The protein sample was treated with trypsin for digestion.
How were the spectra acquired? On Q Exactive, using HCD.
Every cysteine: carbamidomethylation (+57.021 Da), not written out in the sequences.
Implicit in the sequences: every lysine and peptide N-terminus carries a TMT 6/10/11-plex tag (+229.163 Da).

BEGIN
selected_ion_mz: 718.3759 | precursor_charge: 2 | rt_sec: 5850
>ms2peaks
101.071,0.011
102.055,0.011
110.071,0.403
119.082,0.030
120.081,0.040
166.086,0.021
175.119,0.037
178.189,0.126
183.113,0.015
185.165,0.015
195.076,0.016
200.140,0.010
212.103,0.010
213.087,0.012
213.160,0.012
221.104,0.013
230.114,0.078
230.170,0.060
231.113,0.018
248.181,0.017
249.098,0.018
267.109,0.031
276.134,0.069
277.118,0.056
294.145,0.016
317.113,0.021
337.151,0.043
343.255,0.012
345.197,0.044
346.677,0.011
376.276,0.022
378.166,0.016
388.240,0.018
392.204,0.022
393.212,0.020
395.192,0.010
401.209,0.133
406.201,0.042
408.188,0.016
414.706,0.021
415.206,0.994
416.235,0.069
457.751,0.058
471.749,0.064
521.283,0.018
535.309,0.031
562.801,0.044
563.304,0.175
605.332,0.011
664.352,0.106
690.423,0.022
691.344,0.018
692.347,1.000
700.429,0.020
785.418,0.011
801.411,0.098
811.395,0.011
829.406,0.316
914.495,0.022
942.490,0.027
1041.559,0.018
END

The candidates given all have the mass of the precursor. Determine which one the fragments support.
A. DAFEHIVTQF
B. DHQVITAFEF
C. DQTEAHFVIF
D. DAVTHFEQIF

(A)
How many b and y ions does each candidate match? 13 for A, 2 for B, 2 for C and 3 for D.

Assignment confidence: 99%
Annotation: 166.086 [y1+] | 294.145 [y2+] | 395.192 [y3+] | 345.197 [b1+] | 416.235 [b2+] | 563.304 [b3+] | 692.347 [b4+] | 829.406 [b5+] | 415.206 [b5++] | 942.490 [b6+] | 471.749 [b6++] | 1041.559 [b7+] | 521.283 [b7++] | 276.134 [y2-H2O+] | 277.118 [y2-NH3+] | 378.166 [y3-NH3+] | 811.395 [b5-H2O+] | 406.201 [b5-H2O++] | 562.801 [b8-H2O++] | 388.240 [a2+] | 535.309 [a3+] | 664.352 [a4+] | 801.411 [a5+] | 914.495 [a6+] | 185.165 [int(IV-CO)] | 212.103 [int(TQ-H2O)] | 213.160 [int(IV)] | 230.114 [int(TQ)] | 249.098 [int(EH-H2O)] | 267.109 [int(EH)] | 101.071 [Imm-Q] | 102.055 [Imm-E] | 110.071 [Imm-H] | 120.081 [Imm-F] | 230.170 [intact tag]